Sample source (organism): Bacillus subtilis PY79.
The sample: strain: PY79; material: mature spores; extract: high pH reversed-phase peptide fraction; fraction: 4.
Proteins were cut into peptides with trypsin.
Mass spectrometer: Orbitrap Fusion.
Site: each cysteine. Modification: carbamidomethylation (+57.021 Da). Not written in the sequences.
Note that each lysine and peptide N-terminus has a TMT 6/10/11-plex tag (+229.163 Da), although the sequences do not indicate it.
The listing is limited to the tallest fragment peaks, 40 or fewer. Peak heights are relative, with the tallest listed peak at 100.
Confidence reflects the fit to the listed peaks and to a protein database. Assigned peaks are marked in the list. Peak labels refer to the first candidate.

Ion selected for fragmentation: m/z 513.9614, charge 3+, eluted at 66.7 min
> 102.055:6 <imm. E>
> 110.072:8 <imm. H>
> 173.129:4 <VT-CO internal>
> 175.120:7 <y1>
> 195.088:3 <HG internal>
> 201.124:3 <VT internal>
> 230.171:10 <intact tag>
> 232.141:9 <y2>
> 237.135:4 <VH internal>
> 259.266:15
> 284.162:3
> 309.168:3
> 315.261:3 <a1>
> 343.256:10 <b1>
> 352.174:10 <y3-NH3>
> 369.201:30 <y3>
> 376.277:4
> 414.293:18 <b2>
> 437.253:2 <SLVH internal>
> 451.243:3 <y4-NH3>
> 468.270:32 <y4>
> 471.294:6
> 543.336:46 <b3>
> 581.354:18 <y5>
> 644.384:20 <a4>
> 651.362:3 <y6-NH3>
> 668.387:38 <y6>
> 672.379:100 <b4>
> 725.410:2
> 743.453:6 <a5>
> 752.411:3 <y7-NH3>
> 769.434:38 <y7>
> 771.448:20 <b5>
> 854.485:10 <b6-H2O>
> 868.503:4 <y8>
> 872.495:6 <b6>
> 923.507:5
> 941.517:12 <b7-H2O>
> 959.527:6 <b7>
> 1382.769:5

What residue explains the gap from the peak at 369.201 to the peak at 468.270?
The gap is 99.069, which matches valine (V), residue mass 99.068.

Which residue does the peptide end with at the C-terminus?
R (arginine).

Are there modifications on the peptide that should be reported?
Modifications to report: none.

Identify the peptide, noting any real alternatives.
  LAEEVTSLVHGR, probability 99%

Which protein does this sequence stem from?
Tyrosine--tRNA ligase 1 (tyrS1, P22326), residues 300 to 311.

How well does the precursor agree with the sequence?
The calculated m/z comes out at 513.9613, for an error of +0.3 ppm.